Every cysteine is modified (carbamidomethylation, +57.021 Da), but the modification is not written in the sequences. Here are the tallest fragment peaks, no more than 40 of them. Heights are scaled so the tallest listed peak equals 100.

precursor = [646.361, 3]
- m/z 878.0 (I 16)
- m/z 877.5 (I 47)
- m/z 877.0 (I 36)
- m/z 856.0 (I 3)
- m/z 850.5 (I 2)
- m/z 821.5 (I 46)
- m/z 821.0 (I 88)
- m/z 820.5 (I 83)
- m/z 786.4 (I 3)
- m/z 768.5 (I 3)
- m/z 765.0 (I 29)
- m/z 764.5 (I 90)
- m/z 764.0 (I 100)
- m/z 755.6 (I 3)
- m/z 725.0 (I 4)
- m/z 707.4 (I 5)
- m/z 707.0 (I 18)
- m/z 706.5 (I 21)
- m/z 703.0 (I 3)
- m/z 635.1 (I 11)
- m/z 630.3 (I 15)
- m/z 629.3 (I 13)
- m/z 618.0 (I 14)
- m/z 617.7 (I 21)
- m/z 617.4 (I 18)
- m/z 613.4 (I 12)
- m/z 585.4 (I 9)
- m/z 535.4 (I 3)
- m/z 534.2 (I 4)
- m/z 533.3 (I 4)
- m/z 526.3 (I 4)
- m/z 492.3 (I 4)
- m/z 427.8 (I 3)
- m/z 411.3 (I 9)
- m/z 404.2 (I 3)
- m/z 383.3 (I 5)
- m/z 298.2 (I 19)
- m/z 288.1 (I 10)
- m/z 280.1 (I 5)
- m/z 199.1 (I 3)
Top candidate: SPLIDSVLEELAPIRER
Match confidence: good, 90%
Alternative assignments: none
Modified residues: none | Theoretical neutral mass: 1936.0629 Da | Backbone bonds with an ion: 7 of 16 | Order taken from the database: S6-E9, L11-R17
Ions assigned: y13(2+) (764.0); y14(2+) (820.5); y15(2+) (877.0); y12(2+) (706.5); y16(3+) (617.7); b3 (298.2); b6 or y10(2+) (613.4); y15(3+) or a6 (585.4); b4 (411.3); a4 (383.3); b3-18 (280.1); y8(2+) (492.3); b5 (526.3); b10-18(2+) (533.3); y7(2+) (427.8); b8-18(2+) (404.2)

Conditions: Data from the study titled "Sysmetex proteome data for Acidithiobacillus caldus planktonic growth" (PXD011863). Taxonomy: Acidithiobacillus caldus. Part of a biomining project studying planktonic and mineral-attached (biofilm) cells of acidophilic bacteria during chalcopyrite bioleaching, alone or in combinations and inoculation orders. This dataset holds proteomes of planktonic Acidithiobacillus caldus cells. Sample details: material: planktonic cells. The proteins underwent trypsin digestion. MS/MS acquired on LTQ Orbitrap Elite. MS2 resolution: low (0.5 m/z tolerance).